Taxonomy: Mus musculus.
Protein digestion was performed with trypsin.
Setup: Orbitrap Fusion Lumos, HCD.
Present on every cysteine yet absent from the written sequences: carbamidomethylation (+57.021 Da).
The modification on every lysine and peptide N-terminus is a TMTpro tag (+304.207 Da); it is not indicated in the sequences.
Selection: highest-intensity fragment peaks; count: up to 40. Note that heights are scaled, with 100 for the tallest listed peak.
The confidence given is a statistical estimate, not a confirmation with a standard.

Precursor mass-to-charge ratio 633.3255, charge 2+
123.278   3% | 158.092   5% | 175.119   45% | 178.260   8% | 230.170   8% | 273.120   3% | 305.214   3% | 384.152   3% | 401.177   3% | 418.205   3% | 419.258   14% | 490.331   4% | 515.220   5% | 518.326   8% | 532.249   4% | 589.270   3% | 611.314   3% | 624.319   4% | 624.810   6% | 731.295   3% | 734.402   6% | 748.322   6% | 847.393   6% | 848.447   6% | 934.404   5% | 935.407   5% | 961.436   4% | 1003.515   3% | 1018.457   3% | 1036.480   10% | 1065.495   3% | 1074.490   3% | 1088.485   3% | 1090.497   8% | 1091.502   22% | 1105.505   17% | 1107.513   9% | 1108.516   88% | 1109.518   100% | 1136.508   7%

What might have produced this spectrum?
NVDTNQDR - 0.99

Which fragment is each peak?
175.119 is y1, 418.205 is y3, 532.249 is y4, 748.322 is y6, 847.393 is y7, 419.258 is b1, 518.326 is b2, 734.402 is b4, 848.447 is b5, 158.092 is y1-NH3, 273.120 is y2-NH3, 401.177 is y3-NH3, 515.220 is y4-NH3, 731.295 is y6-NH3, 490.331 is a2, 624.319 is prec-H2O(2+), 624.810 is prec-NH3(2+), 305.214 is whole tag